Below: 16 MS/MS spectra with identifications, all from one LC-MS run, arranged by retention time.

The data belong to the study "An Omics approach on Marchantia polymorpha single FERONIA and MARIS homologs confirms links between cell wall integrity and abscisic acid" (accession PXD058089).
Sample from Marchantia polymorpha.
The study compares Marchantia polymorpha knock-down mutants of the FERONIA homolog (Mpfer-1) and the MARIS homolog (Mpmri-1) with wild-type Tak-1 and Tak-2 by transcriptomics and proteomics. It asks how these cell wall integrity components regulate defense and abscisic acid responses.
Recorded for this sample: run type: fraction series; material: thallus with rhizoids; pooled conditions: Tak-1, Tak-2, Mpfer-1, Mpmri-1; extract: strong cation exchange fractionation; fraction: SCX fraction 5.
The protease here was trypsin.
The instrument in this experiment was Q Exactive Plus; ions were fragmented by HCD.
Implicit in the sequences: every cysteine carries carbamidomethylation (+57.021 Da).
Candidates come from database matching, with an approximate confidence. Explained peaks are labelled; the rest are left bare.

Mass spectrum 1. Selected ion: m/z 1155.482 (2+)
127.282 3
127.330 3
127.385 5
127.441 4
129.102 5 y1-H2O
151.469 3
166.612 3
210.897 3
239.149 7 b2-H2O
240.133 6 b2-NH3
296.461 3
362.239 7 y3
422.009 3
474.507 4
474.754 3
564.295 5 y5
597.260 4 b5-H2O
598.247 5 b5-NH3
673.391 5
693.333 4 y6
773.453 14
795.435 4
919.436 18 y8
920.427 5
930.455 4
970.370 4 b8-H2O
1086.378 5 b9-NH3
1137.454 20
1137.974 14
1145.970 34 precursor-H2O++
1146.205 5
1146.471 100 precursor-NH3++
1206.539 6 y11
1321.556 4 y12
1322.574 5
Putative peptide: QKQDDEEDDEGTPEESDKSK selected as M+1
Confidence in the match: fairly confident, 90%
Elemental formula: C90H141N25O46
Calculated monoisotopic mass: 2307.9463 Da
Precursor neutral mass: 2308.949 Da (M+1 peak)
Order not fixed by the main ion series: Q1-D8, E10-T12, P13-E14, S16-D17, K18-K20

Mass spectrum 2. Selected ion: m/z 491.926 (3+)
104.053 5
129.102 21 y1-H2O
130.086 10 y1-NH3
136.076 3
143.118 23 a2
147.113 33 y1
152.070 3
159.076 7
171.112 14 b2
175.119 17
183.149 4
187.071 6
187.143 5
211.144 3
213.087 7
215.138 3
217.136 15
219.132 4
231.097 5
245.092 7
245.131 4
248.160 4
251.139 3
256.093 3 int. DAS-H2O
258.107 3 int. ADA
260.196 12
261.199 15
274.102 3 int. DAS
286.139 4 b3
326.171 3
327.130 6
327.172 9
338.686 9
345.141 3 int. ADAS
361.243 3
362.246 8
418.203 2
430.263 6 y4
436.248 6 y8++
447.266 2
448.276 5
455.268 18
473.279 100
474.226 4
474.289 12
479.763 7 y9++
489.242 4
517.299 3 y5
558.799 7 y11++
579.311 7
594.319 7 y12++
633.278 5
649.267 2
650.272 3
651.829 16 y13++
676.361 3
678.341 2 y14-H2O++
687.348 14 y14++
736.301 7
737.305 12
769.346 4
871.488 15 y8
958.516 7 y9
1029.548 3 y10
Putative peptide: VADASASPEKSPSVK selected as M+1
Confidence in the match: confident, 99%
Elemental formula: C62H105N17O24
Calculated monoisotopic mass: 1471.7518 Da
Precursor neutral mass: 1472.756 Da (M+1 peak)
Order not fixed by the main ion series: P8-K10, P12-V14

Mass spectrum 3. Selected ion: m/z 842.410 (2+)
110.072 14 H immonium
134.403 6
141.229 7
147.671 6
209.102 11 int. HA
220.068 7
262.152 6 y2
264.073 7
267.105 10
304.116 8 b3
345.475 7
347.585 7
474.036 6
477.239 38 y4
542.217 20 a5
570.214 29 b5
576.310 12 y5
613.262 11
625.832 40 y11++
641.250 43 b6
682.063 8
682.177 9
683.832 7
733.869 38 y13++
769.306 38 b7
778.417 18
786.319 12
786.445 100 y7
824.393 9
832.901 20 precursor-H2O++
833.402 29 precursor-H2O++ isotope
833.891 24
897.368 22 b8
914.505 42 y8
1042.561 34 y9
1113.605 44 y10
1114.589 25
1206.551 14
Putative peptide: TDSEHAQQPLVSQSR selected as M+1
Confidence in the match: confident, 99%
Elemental formula: C68H111N23O27
Calculated monoisotopic mass: 1681.8020 Da
Precursor neutral mass: 1682.805 Da (M+1 peak)
Order not fixed by the main ion series: T1-D2, P9-L10, S12-Q13, S14-R15

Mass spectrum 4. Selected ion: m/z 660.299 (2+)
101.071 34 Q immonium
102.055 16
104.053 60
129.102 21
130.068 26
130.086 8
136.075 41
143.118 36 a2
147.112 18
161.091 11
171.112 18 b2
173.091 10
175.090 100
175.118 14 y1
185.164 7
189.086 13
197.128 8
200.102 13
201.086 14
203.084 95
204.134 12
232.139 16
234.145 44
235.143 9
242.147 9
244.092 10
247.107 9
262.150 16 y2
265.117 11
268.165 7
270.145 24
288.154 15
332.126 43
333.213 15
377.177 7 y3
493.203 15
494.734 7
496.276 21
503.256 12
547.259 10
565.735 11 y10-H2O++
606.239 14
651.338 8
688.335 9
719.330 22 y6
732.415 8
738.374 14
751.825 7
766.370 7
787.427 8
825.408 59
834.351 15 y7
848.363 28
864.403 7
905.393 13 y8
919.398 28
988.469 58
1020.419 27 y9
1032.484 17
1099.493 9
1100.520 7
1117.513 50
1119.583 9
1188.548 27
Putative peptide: GLQDADLNDDSR selected as M+1
Confidence in the match: fairly confident, 90%
Elemental formula: C51H83N17O24
Calculated monoisotopic mass: 1317.5797 Da
Precursor neutral mass: 1318.583 Da (M+1 peak)
Order not fixed by the main ion series: G1-L2, L7-D9

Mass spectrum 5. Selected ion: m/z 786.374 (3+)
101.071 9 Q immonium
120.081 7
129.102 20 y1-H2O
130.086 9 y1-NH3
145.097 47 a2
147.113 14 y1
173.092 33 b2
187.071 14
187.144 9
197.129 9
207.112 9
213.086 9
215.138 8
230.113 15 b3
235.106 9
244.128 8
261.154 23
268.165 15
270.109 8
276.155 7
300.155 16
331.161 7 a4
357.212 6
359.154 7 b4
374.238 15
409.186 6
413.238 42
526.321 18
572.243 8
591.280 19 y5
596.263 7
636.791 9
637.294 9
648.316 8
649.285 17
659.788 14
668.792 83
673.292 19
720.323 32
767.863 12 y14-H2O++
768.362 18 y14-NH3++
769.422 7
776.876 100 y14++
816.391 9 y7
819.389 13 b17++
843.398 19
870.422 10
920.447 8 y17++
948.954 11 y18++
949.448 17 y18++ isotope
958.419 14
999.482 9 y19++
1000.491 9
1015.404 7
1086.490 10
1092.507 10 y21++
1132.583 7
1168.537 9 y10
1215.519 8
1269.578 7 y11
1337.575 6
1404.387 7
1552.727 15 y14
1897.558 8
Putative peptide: TAGETGTSVPSVTHNTPQPEMSK selected as M+1
Confidence in the match: confident, 99%
Elemental formula: C97H158N28O38S
Calculated monoisotopic mass: 2355.1013 Da
Precursor neutral mass: 2356.100 Da (M+1 peak)
Order not fixed by the main ion series: T1-A2, T7-V9, P10-V12, H14-T16, P19-S22

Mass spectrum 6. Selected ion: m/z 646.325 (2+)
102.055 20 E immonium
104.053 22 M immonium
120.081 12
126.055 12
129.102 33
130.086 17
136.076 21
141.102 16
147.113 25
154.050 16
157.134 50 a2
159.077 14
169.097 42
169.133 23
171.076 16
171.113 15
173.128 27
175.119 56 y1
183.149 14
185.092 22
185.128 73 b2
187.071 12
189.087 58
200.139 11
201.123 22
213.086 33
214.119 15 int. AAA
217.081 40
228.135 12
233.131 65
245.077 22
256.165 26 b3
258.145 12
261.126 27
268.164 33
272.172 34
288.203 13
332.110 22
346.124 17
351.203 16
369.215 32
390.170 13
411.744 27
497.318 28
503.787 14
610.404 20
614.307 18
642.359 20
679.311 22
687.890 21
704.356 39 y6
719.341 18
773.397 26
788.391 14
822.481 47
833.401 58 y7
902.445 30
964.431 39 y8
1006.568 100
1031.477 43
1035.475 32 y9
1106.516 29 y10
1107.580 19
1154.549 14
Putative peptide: LAAAMESIEAER selected as M+1
Confidence in the match: confident, 99%
Elemental formula: C53H91N15O20S
Calculated monoisotopic mass: 1289.6286 Da
Precursor neutral mass: 1290.635 Da (M+1 peak)
Order not fixed by the main ion series: L1-A2, S7-E11

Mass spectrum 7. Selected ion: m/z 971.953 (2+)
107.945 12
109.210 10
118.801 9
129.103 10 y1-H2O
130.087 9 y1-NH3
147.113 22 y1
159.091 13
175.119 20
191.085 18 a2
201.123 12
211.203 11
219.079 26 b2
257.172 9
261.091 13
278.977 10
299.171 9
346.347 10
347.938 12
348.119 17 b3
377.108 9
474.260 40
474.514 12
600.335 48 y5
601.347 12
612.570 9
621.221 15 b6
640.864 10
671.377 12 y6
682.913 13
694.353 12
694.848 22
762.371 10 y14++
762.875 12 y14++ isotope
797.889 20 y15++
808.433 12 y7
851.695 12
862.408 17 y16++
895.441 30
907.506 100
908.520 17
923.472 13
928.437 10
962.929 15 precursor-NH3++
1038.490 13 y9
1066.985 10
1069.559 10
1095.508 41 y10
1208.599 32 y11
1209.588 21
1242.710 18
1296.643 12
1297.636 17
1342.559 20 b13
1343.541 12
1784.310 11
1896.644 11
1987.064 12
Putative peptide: SMEASDILGDDHAPEQVK selected as M+1
Confidence in the match: confident, 99%
Elemental formula: C80H128N22O32S
Calculated monoisotopic mass: 1940.8786 Da
Precursor neutral mass: 1941.891 Da (M+1 peak)
Order not fixed by the main ion series: S1-M2, S5-D6, P14-V17

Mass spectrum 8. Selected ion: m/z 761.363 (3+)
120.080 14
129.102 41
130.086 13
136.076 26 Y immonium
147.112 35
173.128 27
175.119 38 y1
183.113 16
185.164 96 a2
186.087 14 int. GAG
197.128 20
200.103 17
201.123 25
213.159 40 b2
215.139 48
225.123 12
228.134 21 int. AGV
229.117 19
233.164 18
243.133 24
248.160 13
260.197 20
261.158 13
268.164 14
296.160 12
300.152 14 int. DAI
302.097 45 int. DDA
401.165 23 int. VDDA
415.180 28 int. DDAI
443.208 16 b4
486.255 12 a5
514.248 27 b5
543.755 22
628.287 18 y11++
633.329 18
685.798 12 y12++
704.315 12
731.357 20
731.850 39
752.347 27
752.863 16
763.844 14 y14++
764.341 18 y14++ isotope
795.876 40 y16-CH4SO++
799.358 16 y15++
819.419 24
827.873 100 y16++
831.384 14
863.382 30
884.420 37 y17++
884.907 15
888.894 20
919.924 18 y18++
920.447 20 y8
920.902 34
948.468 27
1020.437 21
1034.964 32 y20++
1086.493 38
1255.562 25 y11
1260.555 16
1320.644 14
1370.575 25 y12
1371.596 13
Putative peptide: IVDDAIGAGVDGYDADM[Oxidation]KNAVR selected as M+1
Confidence in the match: fairly confident, 90%
Elemental formula: C95H153N27O36S
Calculated monoisotopic mass: 2280.0692 Da
Precursor neutral mass: 2281.067 Da (M+1 peak)
Order not fixed by the main ion series: I1-V2, G9-V10, G12-D14, A15-V21

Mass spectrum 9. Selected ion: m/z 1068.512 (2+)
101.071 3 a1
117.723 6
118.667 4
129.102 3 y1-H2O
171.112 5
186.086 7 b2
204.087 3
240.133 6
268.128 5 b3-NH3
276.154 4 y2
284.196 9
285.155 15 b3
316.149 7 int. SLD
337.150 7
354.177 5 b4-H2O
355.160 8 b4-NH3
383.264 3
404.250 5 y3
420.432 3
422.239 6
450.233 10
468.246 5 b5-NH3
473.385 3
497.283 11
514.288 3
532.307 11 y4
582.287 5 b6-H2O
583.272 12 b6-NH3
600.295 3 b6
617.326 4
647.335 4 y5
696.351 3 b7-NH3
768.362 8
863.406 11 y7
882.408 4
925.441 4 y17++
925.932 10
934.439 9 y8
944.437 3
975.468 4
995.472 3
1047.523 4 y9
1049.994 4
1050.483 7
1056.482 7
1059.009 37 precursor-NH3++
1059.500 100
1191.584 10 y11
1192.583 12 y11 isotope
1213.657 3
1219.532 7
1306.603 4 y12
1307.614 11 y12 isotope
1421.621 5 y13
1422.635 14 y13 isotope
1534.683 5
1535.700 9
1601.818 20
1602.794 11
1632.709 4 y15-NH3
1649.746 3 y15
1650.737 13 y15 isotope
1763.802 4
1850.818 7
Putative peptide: QGVSLDLDDGSLASEDQKEK selected as M+2
Confidence in the match: confident, 99%
Elemental formula: C87H144N24O38
Calculated monoisotopic mass: 2133.0073 Da
Precursor neutral mass: 2135.009 Da (M+2 peak)
Order not fixed by the main ion series: Q1-G2, S4-L5, G10-S11, S14-E15, E19-K20

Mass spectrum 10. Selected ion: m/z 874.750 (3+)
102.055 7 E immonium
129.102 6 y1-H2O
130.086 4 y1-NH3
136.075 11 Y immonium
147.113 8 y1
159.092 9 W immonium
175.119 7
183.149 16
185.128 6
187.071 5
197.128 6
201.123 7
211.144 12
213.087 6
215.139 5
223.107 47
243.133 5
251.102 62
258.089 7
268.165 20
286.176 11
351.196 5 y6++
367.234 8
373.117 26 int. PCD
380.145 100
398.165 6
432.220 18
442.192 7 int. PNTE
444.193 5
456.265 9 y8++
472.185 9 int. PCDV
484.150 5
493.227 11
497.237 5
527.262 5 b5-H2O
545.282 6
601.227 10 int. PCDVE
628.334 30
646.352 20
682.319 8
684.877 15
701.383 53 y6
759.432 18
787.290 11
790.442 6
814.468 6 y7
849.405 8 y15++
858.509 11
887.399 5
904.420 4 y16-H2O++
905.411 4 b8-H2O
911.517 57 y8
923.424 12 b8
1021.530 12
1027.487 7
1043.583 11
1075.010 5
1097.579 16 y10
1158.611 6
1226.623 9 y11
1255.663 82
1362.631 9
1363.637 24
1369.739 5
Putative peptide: WSTGLSYQPCDVEGEPLPNTELK selected as M+2
Confidence in the match: fairly confident, 90%
Elemental formula: C115H174N28O40S
Calculated monoisotopic mass: 2619.2163 Da
Precursor neutral mass: 2621.228 Da (M+2 peak)
Order not fixed by the main ion series: W1-Q8, P9-V12, G14-E15, P18-L22

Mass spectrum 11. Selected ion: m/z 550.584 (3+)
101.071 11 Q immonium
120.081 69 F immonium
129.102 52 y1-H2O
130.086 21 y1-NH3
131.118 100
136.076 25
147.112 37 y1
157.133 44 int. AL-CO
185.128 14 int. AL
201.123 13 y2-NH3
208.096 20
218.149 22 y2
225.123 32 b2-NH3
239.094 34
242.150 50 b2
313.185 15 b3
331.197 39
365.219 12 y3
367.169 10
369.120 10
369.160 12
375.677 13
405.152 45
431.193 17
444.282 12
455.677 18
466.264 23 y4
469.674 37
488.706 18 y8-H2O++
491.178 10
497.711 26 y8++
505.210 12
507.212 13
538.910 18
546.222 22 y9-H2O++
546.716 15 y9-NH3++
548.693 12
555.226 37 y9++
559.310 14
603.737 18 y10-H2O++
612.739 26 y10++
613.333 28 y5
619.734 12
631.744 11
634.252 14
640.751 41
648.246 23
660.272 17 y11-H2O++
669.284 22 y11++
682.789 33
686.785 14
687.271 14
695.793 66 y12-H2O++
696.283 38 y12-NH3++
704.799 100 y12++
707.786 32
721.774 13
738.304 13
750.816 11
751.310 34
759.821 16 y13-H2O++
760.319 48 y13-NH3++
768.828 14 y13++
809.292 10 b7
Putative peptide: LQALDDDEVFTFAK and a calcium ion in place of two protons (+37.947 Da), position not fixed by the fragments
Confidence in the match: fairly confident, 90%
Precursor neutral mass: 1648.730 Da

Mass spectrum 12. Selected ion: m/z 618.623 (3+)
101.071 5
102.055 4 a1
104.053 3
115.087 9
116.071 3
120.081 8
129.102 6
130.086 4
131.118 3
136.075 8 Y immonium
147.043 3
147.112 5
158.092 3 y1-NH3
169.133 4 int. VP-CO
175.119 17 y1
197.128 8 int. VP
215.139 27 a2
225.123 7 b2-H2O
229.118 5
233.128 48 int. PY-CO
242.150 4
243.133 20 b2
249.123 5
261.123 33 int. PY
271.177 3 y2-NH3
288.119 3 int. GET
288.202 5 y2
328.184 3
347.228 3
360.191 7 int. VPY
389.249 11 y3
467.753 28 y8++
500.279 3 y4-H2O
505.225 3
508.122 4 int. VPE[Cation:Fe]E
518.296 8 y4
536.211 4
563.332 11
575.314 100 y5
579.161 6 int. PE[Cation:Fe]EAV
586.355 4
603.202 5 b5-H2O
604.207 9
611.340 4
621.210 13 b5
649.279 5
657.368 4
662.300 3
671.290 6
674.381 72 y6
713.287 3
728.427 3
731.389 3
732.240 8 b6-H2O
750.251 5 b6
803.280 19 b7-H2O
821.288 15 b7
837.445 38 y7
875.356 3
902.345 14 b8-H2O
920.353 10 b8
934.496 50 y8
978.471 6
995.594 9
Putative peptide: ELVPEEAVPYVGETLR with an iron(III) ion in place of three protons (+52.911 Da); the site is not settled
Confidence in the match: fairly confident, 90%
Precursor neutral mass: 1852.847 Da

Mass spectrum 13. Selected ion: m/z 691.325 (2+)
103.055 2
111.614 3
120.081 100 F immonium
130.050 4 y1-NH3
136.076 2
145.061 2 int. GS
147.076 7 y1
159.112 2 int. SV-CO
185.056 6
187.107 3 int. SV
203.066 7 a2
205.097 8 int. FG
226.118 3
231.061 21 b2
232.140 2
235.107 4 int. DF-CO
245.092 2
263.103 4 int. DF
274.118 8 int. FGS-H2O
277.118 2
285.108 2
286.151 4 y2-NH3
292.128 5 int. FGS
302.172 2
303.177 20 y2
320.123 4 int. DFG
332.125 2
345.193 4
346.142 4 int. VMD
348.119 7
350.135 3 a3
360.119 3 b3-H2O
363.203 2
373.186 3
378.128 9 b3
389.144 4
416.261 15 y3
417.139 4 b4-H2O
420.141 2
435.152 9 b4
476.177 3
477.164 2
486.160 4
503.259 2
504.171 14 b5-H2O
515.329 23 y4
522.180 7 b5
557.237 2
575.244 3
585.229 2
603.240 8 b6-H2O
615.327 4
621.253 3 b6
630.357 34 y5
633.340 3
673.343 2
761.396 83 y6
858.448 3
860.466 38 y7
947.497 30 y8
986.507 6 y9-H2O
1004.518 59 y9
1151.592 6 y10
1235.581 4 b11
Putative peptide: DDFGSVMDVLRQ
Confidence in the match: confident, 99%
Elemental formula: C58H92N16O21S
Calculated monoisotopic mass: 1380.6344 Da
Precursor neutral mass: 1380.635 Da
Order not fixed by the main ion series: none

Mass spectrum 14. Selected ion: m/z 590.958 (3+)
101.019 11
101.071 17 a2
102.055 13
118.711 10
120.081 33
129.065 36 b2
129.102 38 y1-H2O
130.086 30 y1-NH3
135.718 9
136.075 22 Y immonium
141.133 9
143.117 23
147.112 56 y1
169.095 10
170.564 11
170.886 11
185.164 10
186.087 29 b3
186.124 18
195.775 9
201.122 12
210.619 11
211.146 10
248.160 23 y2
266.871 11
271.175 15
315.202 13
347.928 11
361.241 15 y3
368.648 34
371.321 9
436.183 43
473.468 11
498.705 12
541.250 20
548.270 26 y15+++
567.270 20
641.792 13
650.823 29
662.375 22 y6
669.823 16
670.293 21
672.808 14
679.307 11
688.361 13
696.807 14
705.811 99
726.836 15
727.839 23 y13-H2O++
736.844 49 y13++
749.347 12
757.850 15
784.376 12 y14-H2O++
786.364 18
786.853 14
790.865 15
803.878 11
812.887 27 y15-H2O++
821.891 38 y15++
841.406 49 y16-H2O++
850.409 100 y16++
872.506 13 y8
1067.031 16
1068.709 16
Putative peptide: AGGLGDLNYPLVSDLTK, carrying a calcium ion in place of two protons (+37.947 Da) at an undetermined site
Confidence in the match: fairly confident, 90%
Precursor neutral mass: 1769.852 Da

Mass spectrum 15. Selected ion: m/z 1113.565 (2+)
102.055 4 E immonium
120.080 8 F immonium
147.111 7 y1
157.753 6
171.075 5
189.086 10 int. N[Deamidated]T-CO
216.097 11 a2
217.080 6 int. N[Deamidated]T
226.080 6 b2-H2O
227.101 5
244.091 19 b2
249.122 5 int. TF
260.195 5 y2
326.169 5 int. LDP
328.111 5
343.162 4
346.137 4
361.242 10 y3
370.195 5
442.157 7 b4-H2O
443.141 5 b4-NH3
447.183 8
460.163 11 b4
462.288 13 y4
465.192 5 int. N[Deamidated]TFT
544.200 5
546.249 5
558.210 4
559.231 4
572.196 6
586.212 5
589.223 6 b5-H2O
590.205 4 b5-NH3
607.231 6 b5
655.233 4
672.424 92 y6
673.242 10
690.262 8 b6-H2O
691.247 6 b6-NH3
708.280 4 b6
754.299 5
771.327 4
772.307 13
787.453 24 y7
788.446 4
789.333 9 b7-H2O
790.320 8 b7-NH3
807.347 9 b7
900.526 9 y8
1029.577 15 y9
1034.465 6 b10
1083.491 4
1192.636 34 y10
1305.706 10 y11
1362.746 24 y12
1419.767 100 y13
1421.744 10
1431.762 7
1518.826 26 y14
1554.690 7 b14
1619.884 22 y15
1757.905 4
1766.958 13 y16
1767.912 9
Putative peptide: NEN[Deamidated]TFTVGGLYELDPLTTLK
Confidence in the match: fairly confident, 95%
Elemental formula: C100H156N22O35
Calculated monoisotopic mass: 2225.1103 Da
Precursor neutral mass: 2225.115 Da
Order not fixed by the main ion series: N1-E2, N3-T4, P15-L16

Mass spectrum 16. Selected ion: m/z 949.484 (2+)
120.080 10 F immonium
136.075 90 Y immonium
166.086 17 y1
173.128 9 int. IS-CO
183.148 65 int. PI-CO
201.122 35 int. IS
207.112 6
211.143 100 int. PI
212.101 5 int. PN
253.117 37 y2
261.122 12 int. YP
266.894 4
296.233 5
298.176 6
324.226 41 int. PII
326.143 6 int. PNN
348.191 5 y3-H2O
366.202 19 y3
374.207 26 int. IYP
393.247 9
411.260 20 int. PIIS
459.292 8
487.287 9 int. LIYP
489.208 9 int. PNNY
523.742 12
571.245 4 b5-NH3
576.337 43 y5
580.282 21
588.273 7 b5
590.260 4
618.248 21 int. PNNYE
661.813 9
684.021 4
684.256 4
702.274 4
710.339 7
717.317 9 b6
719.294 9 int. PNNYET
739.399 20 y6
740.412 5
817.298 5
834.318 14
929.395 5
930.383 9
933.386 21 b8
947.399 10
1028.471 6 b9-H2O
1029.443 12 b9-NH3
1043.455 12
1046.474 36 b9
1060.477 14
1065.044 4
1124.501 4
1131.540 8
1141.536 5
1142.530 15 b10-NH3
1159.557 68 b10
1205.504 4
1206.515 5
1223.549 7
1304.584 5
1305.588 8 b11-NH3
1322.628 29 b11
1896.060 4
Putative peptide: VPNNYETDLIYPIISF
Confidence in the match: confident, 99%
Elemental formula: C90H132N18O27
Calculated monoisotopic mass: 1896.9509 Da
Precursor neutral mass: 1896.953 Da
Order not fixed by the main ion series: V1-Y5, T7-D8, P12-I13